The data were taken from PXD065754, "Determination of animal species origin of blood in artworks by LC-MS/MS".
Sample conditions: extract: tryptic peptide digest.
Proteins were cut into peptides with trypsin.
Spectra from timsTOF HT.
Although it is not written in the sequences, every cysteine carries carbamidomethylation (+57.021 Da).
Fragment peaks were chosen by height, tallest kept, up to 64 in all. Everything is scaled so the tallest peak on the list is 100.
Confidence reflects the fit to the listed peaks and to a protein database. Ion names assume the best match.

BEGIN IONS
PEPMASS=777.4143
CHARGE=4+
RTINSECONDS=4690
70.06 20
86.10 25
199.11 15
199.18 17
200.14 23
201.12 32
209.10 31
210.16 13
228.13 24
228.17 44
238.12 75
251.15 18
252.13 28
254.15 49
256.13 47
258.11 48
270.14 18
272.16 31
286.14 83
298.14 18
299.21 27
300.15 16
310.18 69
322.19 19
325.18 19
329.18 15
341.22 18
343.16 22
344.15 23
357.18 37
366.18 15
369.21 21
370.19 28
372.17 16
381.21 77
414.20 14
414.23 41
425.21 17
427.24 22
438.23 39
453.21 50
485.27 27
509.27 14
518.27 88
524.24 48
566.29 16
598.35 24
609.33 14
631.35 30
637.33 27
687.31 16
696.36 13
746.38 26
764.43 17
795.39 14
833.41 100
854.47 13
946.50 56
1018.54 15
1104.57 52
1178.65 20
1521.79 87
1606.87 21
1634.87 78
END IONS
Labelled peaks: y7 (833.41), y4 (518.27), b15 (1521.79), internal VAD (286.14), b16 (1634.87), y3 (381.21), internal PSA-H2O (238.12), y2 (310.18), y8 (946.50), y10 (1104.57), internal SDLH (453.21), internal TAV-H2O (254.15), internal ADA (258.11), internal PSA (256.13), b2 (228.17), b4 (414.23), internal VADA (357.18), internal LS (201.12), internal AH (209.10), internal TAV (272.16), y5 (631.35), b5 (485.27), b3 (299.21), y6 (746.38), imm(L/I) (86.10), b6 (598.35), b9-H2O 2+ (427.24), internal LPSA (369.21), a16 (1606.87), b12 (1178.65), imm(P) (70.06), internal AHL (322.19), internal HL (251.15), internal HAY (372.17), internal DAL (300.15), b4-NH3 2+ (199.11), internal HLD (366.18), y9 2+ (509.27), y11 2+ (609.33), b2-H2O (210.16)
Best match: KVADALTTAVAHLDDLPSALSALSDLHAYK - high, 99%
Modifications: none
Molecular formula: C138H224N36O45
Calculated mass: 3105.6346 Da
Error: -2.1 ppm
Share of listed intensity explained: 76%
Bonds covered: 18 of 29
Neutral mass: 3105.628 Da